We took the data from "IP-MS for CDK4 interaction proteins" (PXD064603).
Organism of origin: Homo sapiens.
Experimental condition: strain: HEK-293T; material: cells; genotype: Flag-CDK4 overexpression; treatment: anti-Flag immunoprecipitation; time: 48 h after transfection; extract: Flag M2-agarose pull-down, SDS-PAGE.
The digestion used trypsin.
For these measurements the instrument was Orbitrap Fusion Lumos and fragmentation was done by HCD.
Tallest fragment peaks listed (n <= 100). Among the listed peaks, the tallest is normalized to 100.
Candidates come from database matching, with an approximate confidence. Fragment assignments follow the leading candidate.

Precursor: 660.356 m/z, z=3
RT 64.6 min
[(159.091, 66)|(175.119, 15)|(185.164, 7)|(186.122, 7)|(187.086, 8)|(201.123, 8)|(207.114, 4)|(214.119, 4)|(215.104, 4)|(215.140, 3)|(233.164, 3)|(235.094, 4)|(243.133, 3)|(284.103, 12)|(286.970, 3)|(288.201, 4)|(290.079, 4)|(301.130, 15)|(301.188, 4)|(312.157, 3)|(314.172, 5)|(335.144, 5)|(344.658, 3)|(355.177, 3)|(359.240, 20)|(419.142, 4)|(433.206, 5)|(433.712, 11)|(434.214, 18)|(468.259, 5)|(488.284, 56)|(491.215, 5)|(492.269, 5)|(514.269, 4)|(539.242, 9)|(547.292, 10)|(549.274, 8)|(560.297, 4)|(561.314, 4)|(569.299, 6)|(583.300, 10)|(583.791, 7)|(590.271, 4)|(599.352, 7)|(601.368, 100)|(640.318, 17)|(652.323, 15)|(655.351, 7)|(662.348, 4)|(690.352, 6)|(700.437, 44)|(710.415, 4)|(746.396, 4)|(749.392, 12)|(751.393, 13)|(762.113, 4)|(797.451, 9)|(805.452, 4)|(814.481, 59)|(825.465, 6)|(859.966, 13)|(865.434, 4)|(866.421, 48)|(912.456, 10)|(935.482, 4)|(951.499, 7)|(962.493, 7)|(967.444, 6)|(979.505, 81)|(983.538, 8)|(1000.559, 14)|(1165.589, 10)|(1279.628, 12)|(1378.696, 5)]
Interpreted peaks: y1+ +R 175.119, y2+ +L 288.201, y3+ +A 359.240, y4+ +E 488.284, y5+ +I 601.368, y5++ 301.188, y6+ +V 700.437, y7+ +N 814.481, y8+ +W 1000.559, b4+ 539.242, b5+ +L 652.323, b6+ +V 751.393, b7+ +D 866.421, b7++ 433.712, b8+ +I 979.505, b9+ +W 1165.589, b9++ 583.300, b10+ +N 1279.628, b10++ 640.318, b11+ +V 1378.696, b12++ +I 746.396, y7-NH3+ 797.451, y8-NH3+ 983.538, y8-NH3++ 492.269, NV-CO internal 186.122, NV internal 214.119, VD internal 215.104, IE-CO internal 215.140, IE internal 243.133, WN internal 301.130, IEA internal 314.172, VDIW internal 514.269, imm. W 159.091
Hits:
  C(pam)NLHLVDIWNVIEALR | leaning